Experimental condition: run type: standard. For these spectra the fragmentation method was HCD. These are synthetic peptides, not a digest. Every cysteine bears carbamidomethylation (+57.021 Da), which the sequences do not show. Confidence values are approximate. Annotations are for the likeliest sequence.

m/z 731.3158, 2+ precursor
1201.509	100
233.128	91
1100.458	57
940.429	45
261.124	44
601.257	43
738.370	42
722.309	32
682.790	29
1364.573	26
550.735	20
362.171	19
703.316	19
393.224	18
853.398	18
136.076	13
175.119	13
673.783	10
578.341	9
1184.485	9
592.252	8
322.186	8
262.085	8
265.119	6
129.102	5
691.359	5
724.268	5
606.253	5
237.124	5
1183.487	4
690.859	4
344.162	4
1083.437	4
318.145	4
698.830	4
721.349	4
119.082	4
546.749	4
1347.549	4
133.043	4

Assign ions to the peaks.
{"y1": 175.119, "y2": 322.186, "y3": 393.224, "y5": 578.341, "y6": 738.370, "y7": 853.398, "y8": 940.429, "y9": 1100.458, "y9(2+)": 550.735, "y10": 1201.509, "y10(2+)": 601.257, "y11": 1364.573, "y11(2+)": 682.790, "b2": 261.124, "b3": 362.171, "y6-NH3": 721.349, "y9-NH3": 1083.437, "y10-NH3": 1184.485, "y10-H2O(2+)": 592.252, "y11-NH3": 1347.549, "y11-H2O(2+)": 673.783, "b3-H2O": 344.162, "a2": 233.128, "precursor-H2O(2+)": 722.309, "int YT-CO": 237.124, "int TC": 262.085, "int YT": 265.119, "imm. C(cam)": 133.043, "imm. Y": 136.076}

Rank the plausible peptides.
PYTCSDCGKAFR
ID confidence: firm

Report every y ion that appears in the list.
y1, y2, y3, y5, y6, y7, y8, y9, y10 and y11.

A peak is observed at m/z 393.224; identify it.
Peak m/z 393.224 -> y3: the last 3 residues (AFR), charge 1+.

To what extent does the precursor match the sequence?
The theoretical value, m/z 731.3161, yields a relative error of -0.4 ppm.

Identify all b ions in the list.
b2 and b3.